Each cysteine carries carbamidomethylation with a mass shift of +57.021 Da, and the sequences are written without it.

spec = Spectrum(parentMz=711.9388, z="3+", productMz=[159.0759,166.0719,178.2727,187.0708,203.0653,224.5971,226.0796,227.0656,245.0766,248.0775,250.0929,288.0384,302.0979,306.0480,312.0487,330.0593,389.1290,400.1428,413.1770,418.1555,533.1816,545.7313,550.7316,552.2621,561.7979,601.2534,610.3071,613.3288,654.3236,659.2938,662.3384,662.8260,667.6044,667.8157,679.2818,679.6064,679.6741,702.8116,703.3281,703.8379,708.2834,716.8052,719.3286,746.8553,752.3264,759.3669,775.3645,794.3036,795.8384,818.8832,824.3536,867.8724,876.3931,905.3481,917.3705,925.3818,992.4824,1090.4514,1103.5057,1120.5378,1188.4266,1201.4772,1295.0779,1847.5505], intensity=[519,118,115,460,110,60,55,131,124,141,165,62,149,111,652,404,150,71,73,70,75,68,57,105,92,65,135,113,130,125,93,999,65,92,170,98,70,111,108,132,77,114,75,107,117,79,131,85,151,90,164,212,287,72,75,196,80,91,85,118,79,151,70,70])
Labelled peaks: 413.1770 y3, 679.2818 y5, 794.3036 y6, 1188.4266 y9, 708.2834 y11^2, 187.0708 b2, 302.0979 b3, 389.1290 b4, 533.1816 b6, 905.3481 y7-NH3, 1090.4514 y9-H3PO4, 545.7313 y9-H3PO4^2, 659.2938 y11-H3PO4^2, 716.8052 y12-H3PO4^2, 752.3264 y13-H3PO4^2, 795.8384 y14-H3PO4^2, 824.3536 y15-H3PO4^2, 867.8724 y16-H3PO4^2, 925.3818 y17-H3PO4^2, 159.0759 a2
Candidates, best first:
1. GEDSGSADVQS[Phospho]VQDHES[Phospho]VK (very high)
Molecular formula: C78H126N24O42P2 | Calculated monoisotopic mass: 2132.7937 Da | Observed mass: 2132.795 Da | Residues whose order the peaks leave open: G1-E2, G5-S6, A7-D8, V9-Q10, S11-Q13, H15-E16, S17-K19

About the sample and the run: Organisms in this study: Saccharomyces cerevisiae and Homo sapiens. Sample details: extract: phosphopeptides (Fe(III)-IMAC enrichment). Instrument | Orbitrap Fusion Lumos.